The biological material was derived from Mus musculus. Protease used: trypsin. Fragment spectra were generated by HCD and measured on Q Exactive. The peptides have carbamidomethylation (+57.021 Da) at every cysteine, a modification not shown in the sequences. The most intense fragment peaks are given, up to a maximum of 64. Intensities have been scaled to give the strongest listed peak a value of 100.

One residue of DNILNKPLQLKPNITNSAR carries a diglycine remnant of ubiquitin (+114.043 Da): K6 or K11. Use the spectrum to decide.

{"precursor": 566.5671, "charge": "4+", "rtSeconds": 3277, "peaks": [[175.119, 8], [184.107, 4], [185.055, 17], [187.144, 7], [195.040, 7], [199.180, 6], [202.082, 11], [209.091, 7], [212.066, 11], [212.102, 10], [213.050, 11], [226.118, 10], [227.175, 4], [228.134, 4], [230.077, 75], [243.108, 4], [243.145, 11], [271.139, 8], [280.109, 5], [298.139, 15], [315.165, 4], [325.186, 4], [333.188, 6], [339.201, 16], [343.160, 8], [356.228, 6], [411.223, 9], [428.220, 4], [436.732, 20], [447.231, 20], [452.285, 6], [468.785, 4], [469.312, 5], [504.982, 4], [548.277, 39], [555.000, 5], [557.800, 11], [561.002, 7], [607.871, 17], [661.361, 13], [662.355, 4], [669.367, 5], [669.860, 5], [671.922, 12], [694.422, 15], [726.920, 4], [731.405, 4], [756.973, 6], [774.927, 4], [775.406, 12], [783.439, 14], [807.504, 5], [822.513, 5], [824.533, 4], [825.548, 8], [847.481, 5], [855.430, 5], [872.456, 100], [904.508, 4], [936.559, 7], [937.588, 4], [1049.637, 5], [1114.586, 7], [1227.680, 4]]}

When tested against y9++ at 557.800, y13++ at 783.439 and y9 at 1114.586, the placement at K11 holds and the placement at K6 does not. The residue carrying it is K11: DNILNKPLQLK[GG]PNITNSAR.

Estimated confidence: firm, 99%
What each peak is:
ion	m/z
y1	175.119
y3	333.188
y4	447.231
y5	548.277
y6	661.361
y7	775.406
y8	872.456
y8++	436.732
y9	1114.586
y9++	557.800
y10	1227.680
y13++	783.439
y14++	847.481
y15++	904.508
b2	230.077
b3	343.160
y8-NH3	855.430
y8-NH3++	428.220
y11-H2O++	669.367
y11-NH3++	669.860
y13-NH3++	774.927
b2-H2O	212.066
b2-NH3	213.050
a2	202.082
a3	315.165
int PN-CO	184.107
int IL-CO	199.180
int PN	212.102
int IL	227.175
int NI	228.134
int NK	243.145
int PNI	325.186
int PLQ	339.201
int LK[GG]	356.228
int PLQL	452.285
int ILNK	469.312
int PLQLK[GG]	694.422